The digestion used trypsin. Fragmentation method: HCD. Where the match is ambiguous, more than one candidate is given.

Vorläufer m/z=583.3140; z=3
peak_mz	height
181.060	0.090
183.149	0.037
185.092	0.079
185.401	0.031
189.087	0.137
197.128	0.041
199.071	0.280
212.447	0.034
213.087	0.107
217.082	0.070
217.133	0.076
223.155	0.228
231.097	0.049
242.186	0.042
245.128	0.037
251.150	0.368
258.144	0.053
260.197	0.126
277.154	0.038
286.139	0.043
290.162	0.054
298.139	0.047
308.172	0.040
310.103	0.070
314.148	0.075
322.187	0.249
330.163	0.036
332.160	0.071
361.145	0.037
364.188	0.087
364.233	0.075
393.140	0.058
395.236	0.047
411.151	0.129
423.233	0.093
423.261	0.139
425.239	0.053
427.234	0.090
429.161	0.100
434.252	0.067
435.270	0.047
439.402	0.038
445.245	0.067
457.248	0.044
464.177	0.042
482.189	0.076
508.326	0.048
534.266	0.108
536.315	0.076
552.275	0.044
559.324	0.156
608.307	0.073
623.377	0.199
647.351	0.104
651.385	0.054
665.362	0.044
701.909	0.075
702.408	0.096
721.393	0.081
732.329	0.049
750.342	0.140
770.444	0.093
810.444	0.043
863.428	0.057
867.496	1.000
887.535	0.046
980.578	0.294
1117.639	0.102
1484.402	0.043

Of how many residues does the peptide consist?
Number of residues: 15.

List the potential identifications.
ESETAIHLPFSIYLK
Estimated confidence: 0.99

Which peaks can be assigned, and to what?
189.087 [a2] | 199.071 [b2-H2O] | 213.087 [ET-H2O internal] | 217.082 [b2] | 217.133 [PF-CO internal] | 223.155 [IH-CO internal] | 231.097 [ET internal] | 242.186 [y2-H2O] | 245.128 [PF internal] | 251.150 [IH internal] | 260.197 [y2] | 277.154 [IY internal] | 314.148 [PFS-H2O internal] | 322.187 [AIH internal] | 332.160 [PFS internal] | 364.188 [SIY internal] | 364.233 [IHL internal] | 423.233 [TAIH internal] | 423.261 [y3] | 429.161 [b4-H2O] | 434.252 [y7++] | 435.270 [AIHL internal] | 445.245 [LPFS internal] | 559.324 [y9++] | 608.307 [PFSIY internal] | 623.377 [y5] | 651.385 [y11++] | 701.909 [y12++] | 702.408 [y12++ 13C] | 721.393 [PFSIYL internal] | 750.342 [b7-H2O] | 770.444 [y6] | 863.428 [b8-H2O] | 867.496 [y7] | 980.578 [y8] | 1117.639 [y9]

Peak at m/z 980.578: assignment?
The identity of the m/z 980.578 peak is y8: the last 8 residues (LPFSIYLK), charge 1+.

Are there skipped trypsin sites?
There are none.

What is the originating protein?
ResB-like domain-containing protein (CT1560, Q8KC66), residues 196 to 210.